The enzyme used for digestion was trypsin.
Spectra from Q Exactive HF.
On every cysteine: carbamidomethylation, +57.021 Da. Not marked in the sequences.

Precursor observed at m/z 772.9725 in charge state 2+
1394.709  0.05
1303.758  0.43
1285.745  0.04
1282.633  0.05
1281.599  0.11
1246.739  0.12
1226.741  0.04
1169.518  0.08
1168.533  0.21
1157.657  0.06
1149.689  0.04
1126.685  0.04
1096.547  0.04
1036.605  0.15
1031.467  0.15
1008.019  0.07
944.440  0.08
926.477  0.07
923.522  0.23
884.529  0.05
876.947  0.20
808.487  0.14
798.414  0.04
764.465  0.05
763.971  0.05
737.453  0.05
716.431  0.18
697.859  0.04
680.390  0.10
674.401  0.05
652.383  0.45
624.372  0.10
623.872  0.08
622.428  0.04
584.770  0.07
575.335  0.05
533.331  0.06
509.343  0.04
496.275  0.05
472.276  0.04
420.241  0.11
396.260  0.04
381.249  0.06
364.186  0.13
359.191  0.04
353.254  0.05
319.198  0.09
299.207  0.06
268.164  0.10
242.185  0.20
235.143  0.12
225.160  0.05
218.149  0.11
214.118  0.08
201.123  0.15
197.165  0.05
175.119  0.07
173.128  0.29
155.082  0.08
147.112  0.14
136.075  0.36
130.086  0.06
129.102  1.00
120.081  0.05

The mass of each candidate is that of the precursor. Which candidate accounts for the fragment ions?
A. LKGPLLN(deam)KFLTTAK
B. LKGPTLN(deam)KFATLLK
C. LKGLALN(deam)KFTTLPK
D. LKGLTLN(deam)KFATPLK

Choose A, LKGPLLN(deam)KFLTTAK. Count of matched b and y ions: 22 for A, 11 for B, 8 for C and 9 for D.

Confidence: 0.99
Peaks accounted for: [(129.102, "y1-H2O"), (652.383, "y12²⁺"), (1303.758, "y12"), (923.522, "y8"), (242.185, "b2"), (716.431, "y13²⁺"), (201.123, "y2-NH3"), (1036.605, "y9"), (147.112, "y1"), (808.487, "y7"), (1246.739, "y11"), (218.149, "y2"), (420.241, "y4"), (624.372, "y11²⁺ 13C"), (268.164, "int(GPL)"), (680.390, "y6"), (319.198, "y3"), (623.872, "y11²⁺"), (155.082, "int(GP)"), (533.331, "y5"), (130.086, "y1-NH3"), (299.207, "b3"), (381.249, "int(GPLL)"), (737.453, "b7"), (764.465, "prec-NH3²⁺"), (763.971, "prec-H2O²⁺"), (120.081, "immonium F"), (225.160, "b2-NH3"), (1285.745, "y12-H2O"), (1149.689, "y10"), (622.428, "b6"), (509.343, "b5"), (1226.741, "b11"), (396.260, "b4")]